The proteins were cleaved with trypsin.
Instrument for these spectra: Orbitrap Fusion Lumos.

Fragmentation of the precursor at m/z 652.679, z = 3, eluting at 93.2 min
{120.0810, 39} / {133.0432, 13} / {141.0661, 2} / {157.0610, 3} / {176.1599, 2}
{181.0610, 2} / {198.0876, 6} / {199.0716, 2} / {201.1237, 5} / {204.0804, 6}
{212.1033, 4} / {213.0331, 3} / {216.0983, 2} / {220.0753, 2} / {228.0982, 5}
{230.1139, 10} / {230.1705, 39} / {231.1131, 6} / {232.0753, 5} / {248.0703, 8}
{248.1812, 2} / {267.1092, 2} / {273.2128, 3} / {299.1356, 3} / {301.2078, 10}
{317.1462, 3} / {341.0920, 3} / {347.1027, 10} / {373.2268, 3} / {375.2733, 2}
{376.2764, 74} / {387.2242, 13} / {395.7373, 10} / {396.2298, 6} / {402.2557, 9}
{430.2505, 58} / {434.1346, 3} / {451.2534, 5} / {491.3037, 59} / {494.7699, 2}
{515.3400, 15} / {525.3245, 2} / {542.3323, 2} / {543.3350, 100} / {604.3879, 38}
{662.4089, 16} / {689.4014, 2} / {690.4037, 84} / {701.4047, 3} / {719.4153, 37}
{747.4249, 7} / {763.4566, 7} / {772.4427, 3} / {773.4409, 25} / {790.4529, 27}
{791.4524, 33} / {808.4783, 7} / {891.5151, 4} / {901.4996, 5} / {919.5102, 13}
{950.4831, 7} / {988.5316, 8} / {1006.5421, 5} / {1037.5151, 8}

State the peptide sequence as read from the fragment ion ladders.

At charge 3+, a precursor m/z of 652.679 gives a neutral mass of 1955.015 Da.

y series (read from the C-terminus; start 19.018, water plus a proton):
y1 376.2764: +357.2586 = K(+229.16)
y2 491.3037: +115.0273 = D
y3 604.3879: +113.0842 = L/I
y4 719.4153: +115.0274 = D
y5 790.4529: +71.0376 = A
y6 950.4831: +160.0302 = C(+57.02)
y7 1037.5151: +87.0320 = S
MH+ minus the last y ion: 918.51 = a gap, left open

b-ion ladder, read starting at the N-terminus, from a single proton (1.007):
b1 301.2078: +300.2005 = A with the terminal +229.16
b2 430.2505: +129.0427 = E
b3 543.3350: +113.0845 = L/I
b4 690.4037: +147.0687 = F
b5 791.4524: +101.0487 = T
b6 919.5102: +128.0578 = Q
b7 1006.5421: +87.0319 = S

The peptide assignment is [+229.1629]-AELFTQSC[+57.0215]ADLDK[+229.1629], for which the calculated mass is 1955.008 Da. Caveat: nothing in these steps tells L from I.

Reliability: secure
Peak identities: 543.3350 -> b3; 690.4037 -> b4; 376.2764 -> y1; 491.3037 -> y2; 430.2505 -> b2; 120.0810 -> immonium F; 230.1705 -> intact tag; 604.3879 -> y3; 719.4153 -> y4; 791.4524 -> b5; 790.4529 -> y5; 773.4409 -> b5-H2O; 662.4089 -> a4; 515.3400 -> a3; 919.5102 -> b6; 133.0432 -> immonium C(cam); 301.2078 -> b1; 347.1027 -> internal C[+57.0215]AD; 230.1139 -> internal TQ; 402.2557 -> a2; 1037.5151 -> y7; 248.0703 -> internal SC[+57.0215]; 988.5316 -> b7-H2O; 950.4831 -> y6; 763.4566 -> a5; 204.0804 -> internal C[+57.0215]A-CO; 198.0876 -> internal QS-H2O; 232.0753 -> internal C[+57.0215]A; 901.4996 -> b6-H2O; 1006.5421 -> b7; 891.5151 -> a6; 212.1033 -> internal TQ-H2O; 299.1356 -> internal TQS-H2O; 434.1346 -> internal SC[+57.0215]AD; 273.2128 -> a1; 772.4427 -> y5-H2O; 701.4047 -> y4-H2O; 317.1462 -> internal TQS; 216.0983 -> internal QS; 525.3245 -> b3-H2O; 220.0753 -> internal SC[+57.0215]-CO